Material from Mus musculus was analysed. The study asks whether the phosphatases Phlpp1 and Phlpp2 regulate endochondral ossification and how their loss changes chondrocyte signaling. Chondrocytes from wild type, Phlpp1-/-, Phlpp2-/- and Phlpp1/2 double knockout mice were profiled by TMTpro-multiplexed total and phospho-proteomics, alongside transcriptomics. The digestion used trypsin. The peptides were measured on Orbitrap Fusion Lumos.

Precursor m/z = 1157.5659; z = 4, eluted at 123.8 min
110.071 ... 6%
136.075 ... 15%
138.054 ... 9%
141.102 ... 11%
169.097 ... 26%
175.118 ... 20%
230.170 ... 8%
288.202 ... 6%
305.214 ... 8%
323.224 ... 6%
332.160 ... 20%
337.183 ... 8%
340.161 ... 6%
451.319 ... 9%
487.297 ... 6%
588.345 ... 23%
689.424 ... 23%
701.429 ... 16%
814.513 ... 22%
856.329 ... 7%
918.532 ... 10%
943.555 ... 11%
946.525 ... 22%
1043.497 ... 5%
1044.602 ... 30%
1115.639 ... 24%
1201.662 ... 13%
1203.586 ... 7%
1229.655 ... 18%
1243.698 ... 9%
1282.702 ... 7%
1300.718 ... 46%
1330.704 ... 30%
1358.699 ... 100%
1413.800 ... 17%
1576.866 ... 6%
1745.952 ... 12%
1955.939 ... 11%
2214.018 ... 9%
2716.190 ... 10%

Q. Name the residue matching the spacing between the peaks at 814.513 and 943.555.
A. The spacing of 129.042 matches glutamate (E), whose residue mass is 129.043.

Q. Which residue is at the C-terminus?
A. Arginine, written R.

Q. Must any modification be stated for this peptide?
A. Yes: a TMTpro tag on the N-terminus.

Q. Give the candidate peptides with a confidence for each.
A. (+304.21)-RLDQEPWEPGGQEEEEAEDGEPAPAYLGQATELITQALR [99%]

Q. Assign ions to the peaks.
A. 136.075 is immonium Y, 141.102 is int(PA-CO), 169.097 is int(PA), 175.118 is y1+, 288.202 is y2+, 305.214 is whole tag, 332.160 is int(PAY), 337.183 is int(PAPA), 340.161 is int(PGGQ), 487.297 is y4+, 588.345 is y5+, 689.424 is b3+, 701.429 is y6+, 814.513 is y7+, 918.532 is a5+, 943.555 is y8+, 946.525 is b5+, 1044.602 is y9+, 1115.639 is y10+, 1201.662 is a7+, 1229.655 is b7+, 1243.698 is y11+, 1282.702 is y12-H2O+, 1300.718 is y12+, 1330.704 is a8+, 1358.699 is b8+, 1413.800 is y13+, 1576.866 is y14+, 1955.939 is b14+, 2214.018 is b16+

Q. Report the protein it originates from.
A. Sorting nexin-15 (Snx15, Q91WE1), residues 243 to 281.